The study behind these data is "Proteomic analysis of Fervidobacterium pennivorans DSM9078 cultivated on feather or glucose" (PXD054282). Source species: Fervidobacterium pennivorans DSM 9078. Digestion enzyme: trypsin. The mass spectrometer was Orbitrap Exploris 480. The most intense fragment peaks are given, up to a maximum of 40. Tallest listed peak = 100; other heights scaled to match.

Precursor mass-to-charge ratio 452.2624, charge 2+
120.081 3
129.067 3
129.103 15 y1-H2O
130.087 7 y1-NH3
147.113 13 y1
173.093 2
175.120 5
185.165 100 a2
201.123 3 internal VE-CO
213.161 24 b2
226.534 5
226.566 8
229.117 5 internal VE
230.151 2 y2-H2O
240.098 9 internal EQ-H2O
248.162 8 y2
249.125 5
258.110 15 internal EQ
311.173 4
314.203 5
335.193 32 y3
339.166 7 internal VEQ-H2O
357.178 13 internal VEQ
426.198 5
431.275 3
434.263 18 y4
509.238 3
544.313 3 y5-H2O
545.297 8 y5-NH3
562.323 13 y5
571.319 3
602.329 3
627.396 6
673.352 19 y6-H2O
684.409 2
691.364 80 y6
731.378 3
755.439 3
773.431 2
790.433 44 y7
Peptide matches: {"IVEQVSTK": 0.99}
Modifications: none
Formula: C39H70N10O14
Precursor mass error: +3.3 ppm
Explained intensity: 85%
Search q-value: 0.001
Source protein: Methyl-accepting transducer domain-containing protein (Ferpe_1331, H9UD15)
Position in protein: 37-44
Species: Fervidobacterium pennivorans